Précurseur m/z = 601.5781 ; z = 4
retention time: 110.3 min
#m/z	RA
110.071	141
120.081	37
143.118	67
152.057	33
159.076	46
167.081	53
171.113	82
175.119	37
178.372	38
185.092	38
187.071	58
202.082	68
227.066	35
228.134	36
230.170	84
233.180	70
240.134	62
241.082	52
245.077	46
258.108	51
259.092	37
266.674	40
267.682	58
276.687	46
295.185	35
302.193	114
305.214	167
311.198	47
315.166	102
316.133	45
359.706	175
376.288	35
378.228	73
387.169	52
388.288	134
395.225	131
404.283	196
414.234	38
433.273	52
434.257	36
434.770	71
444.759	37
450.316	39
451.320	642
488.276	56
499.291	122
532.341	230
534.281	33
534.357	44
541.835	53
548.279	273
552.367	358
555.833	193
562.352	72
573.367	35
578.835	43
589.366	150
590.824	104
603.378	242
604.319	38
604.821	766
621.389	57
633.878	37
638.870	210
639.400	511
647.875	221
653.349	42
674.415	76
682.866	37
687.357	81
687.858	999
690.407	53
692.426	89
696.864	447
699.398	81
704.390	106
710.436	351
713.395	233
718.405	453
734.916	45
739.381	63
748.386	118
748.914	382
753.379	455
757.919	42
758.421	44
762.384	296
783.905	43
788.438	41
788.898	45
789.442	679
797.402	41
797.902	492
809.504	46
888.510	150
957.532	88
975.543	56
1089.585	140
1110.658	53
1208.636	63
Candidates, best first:
1. [+304.2071]-RQPS[+79.9663]IELPSMAVASTK[+304.2071]: firm, 99%
Elemental formula: C89[13C]14H178N23[15N]4O33PS; Error: -2.4 ppm; Backbone bonds with an ion: 10 of 15; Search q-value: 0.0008; Taxon: Mus musculus; Residues whose order the peaks leave open: R1-E6
Annotation: 451.320: y1; 552.367: y2; 276.687: y2^2; 639.400: y3; 710.436: y4; 809.504: y5; 548.279: b6^2; 1208.636: b7; 604.821: b7^2; 653.349: b8^2; 696.864: b9^2; 762.384: b10^2; 797.902: b11^2; 534.357: y2-H2O; 267.682: y2-H2O^2; 621.389: y3-H2O; 311.198: y3-H2O^2; 692.426: y4-H2O; 378.228: b4-H3PO4^2; 434.770: b5-H3PO4^2; 499.291: b6-H3PO4^2; 1110.658: b7-H3PO4; 555.833: b7-H3PO4^2; 647.875: b9-H3PO4^2; 687.858: b9-H2O^2; 713.395: b10-H3PO4^2; 753.379: b10-H2O^2; 748.914: b11-H3PO4^2; 788.898: b11-H2O^2; 143.118: AV-CO internal; 159.076: AS internal; 167.081: PS-H2O internal; 171.113: AV internal; 185.092: PS internal; 316.133: PSM internal; 387.169: PSMA internal; 305.214: whole tag

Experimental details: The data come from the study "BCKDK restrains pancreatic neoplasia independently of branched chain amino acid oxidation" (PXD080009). The sample was prepared from Mus musculus. Mouse pancreas tissue from a KRAS G12D PanIN model was analysed to study the role of BCKDK and BCKDH complex loss in pancreatic neoplasia. Phosphopeptides were enriched and quantified with TMT 16-plex labelling. Recorded for this sample: material: pancreas tissue; extract: phosphopeptide enrichment (Fe-NTA). The proteins had been digested by trypsin. Peptides were fragmented with HCD and the spectra were recorded on Orbitrap Fusion Lumos.